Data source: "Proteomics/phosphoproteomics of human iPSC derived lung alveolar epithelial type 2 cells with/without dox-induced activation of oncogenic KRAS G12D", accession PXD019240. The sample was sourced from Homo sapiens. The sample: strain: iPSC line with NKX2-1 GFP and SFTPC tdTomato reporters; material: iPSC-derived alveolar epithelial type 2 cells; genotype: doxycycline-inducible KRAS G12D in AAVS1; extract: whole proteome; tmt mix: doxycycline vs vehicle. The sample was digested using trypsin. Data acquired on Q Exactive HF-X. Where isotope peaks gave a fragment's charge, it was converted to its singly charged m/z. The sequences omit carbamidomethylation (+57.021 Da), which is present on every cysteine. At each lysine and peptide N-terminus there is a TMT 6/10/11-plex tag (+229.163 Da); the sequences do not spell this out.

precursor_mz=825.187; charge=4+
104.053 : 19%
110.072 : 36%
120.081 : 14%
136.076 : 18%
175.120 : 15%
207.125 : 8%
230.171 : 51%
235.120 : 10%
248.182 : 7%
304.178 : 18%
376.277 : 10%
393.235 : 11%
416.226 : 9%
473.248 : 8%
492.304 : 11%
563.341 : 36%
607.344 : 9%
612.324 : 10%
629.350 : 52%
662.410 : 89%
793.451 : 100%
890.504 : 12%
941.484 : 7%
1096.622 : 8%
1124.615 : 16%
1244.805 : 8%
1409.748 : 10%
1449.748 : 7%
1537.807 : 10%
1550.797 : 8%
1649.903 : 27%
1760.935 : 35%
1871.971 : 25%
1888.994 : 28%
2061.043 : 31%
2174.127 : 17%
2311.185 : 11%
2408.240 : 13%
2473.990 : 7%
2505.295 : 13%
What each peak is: 175.120 -> y1 +R, 416.226 -> y4 +GPS, 629.350 -> y6 +GR, 1449.748 -> y14, 1550.797 -> y15 +T, 1760.935 -> y17 +PL, 1888.994 -> y18 +Q, 2061.043 -> y20 +GD, 2174.127 -> y21 +I, 2311.185 -> y22 +H, 2408.240 -> y23 +P, 2505.295 -> y24 +P, 393.235 -> b1 +Y, 492.304 -> b2 +V, 563.341 -> b3 +A, 662.410 -> b4 +V, 793.451 -> b5 +M, 890.504 -> b6 +P, 1124.615 -> b8 +PH, 1409.748 -> b11 +IGD, 1537.807 -> b12 +Q, 612.324 -> y6-NH3, 941.484 -> y9-NH3, 1871.971 -> y18-NH3, 1096.622 -> a8, 207.125 -> int(PH-CO), 235.120 -> int(PH), 104.053 -> imm. M, 110.072 -> imm. H, 136.076 -> imm. Y, 230.171 -> tag ion
Putative peptide: YVAVMPPHIGDQPLTGAYTVTLDGRGPSR (almost certain, 99%)
Calculated monoisotopic mass: 3296.7179 Da
Matched intensity: 87%
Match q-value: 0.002
From protein: Flavin reductase (NADPH) (BLVRB, P30043)
Protein's organism: Homo sapiens
Measured neutral mass: 3296.719 Da